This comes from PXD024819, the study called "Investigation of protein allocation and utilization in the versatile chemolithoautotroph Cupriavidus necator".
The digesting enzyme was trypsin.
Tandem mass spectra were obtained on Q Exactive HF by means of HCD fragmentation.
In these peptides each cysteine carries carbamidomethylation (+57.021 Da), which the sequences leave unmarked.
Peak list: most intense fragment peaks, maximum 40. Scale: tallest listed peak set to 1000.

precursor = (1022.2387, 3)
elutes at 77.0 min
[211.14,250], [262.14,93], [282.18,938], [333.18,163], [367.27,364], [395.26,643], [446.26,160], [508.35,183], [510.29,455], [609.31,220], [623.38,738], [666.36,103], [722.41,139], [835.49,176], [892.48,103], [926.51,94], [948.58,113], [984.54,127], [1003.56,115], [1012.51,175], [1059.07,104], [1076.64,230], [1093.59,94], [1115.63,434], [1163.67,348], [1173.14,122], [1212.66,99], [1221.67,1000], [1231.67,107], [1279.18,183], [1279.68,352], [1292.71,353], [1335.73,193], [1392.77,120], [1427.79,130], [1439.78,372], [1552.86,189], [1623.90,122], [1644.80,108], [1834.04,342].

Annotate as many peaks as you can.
{"262.14": "y2 +DK", "333.18": "y3 +A", "446.26": "y4 +L", "722.41": "y6 +LY", "835.49": "y7 +L", "948.58": "y8 +I", "1076.64": "y10 +GA", "1163.67": "y11 +S", "1292.71": "y12 +E", "1439.78": "y13 +F", "1552.86": "y14 +L", "1623.90": "y15 +A", "1834.04": "y17 +PL", "1173.14": "y23²⁺", "1221.67": "y24²⁺ +P", "1279.18": "y25²⁺ +D", "1335.73": "y26²⁺ +L", "1427.79": "y28²⁺ +AI", "984.54": "y29³⁺ +P", "211.14": "b2 +IP", "282.18": "b3 +A", "395.26": "b4 +I", "508.35": "b5 +L", "623.38": "b6 +D", "892.48": "b9 +PN(deam)G", "1231.67": "b13", "1059.07": "b22²⁺", "1212.66": "y24-H2O²⁺", "367.27": "a4", "510.29": "int PAILD", "1279.68": "y25²⁺ isotope"}

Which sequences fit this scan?
IPAILDPN(deam)GPGGKPLALFESGAILLYLADK
Confidence: almost certain
Not ruled out: none